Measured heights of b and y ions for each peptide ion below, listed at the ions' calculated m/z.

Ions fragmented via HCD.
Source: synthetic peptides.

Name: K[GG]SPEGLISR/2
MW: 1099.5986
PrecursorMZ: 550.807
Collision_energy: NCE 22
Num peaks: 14
175.119 1 y1
262.151 4 y2
330.177 40 b2
375.235 4 y3
386.222 4 y7^2
488.319 1 y4
545.341 6 y5
556.273 3 b4
674.383 1 y6
726.378 3 b6
771.436 100 y7
839.462 4 b7
858.468 7 y8
926.494 1 b8

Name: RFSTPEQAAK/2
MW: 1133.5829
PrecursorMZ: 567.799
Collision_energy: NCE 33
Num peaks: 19
147.113 63 y1
218.150 51 y2
289.187 27 y3
295.158 8 b5^2
359.680 24 b6^2
391.209 4 b3
417.246 10 y4
423.709 22 b7^2
459.227 21 b8^2
492.257 70 b4
546.288 5 y5
643.341 13 y6
718.352 100 b6
744.389 3 y7
831.421 4 y8
846.410 55 b7
917.448 50 b8
978.489 6 y9
988.485 44 b9

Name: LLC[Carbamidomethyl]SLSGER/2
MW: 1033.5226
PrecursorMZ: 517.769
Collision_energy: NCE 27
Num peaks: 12
175.119 3 y1
227.175 32 b2
361.183 7 y3
387.206 12 b3
404.685 42 y7^2
448.215 24 y4
461.227 13 y8^2
474.238 3 b4
561.299 14 y5
648.331 42 y6
808.362 100 y7
921.446 8 y8

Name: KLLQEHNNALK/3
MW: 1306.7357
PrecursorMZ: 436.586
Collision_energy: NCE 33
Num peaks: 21
147.113 100 y1
242.186 14 b2
260.197 31 y2
331.234 12 y3
348.693 19 y6^2
375.219 12 b6^2
413.214 10 y7^2
432.240 36 b7^2
445.277 19 y4
477.244 17 y8^2
489.262 88 b8^2
524.780 36 b9^2
533.786 55 y9^2
559.320 48 y5
581.322 5 b10^2
590.328 29 y10^2
612.372 5 b5
696.379 36 y6
749.430 7 b6
825.421 33 y7
953.480 17 y8

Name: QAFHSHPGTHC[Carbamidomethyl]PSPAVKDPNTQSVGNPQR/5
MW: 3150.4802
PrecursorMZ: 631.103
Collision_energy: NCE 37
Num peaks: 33
175.119 16 y1
200.103 7 b2
200.619 7 y3^2
286.151 5 y5^2
303.178 4 y2
347.171 4 b3
354.664 2 b6^2
367.506 3 b10^3
400.230 38 y3
482.211 2 b13^3
484.230 3 b4
514.273 13 y4
550.755 8 b10^2
571.295 100 y5
630.770 7 b11^2
670.363 28 y6
708.321 6 b6
720.863 2 y13^2
722.812 2 b13^2
757.395 64 y7
770.397 1 y14^2
806.857 3 b15^2
854.442 5 y16^2
856.392 4 b16^2
862.395 1 b8
885.454 7 y8
986.501 4 y9
1083.500 4 b20^2
1100.544 3 y10
1197.597 14 y11
1260.533 1 b11
1312.624 3 y12
1440.719 1 y13

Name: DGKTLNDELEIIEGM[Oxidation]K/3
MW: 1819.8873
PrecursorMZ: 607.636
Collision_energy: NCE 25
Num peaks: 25
147.113 5 y1
294.148 1 y2
297.152 9 y5^2
301.151 3 b3
351.170 33 y3
353.694 14 y6^2
372.680 7 b7^2
418.215 6 y7^2
437.201 26 b8^2
474.757 12 y8^2
480.212 50 y4
493.743 14 b9^2
515.282 7 b5
558.264 35 b10^2
593.296 100 y5
614.806 14 b11^2
629.325 8 b6
706.380 81 y6
744.352 17 b7
835.423 76 y7
873.395 76 b8
948.507 19 y8
986.479 29 b9
1115.521 57 b10
1228.606 13 b11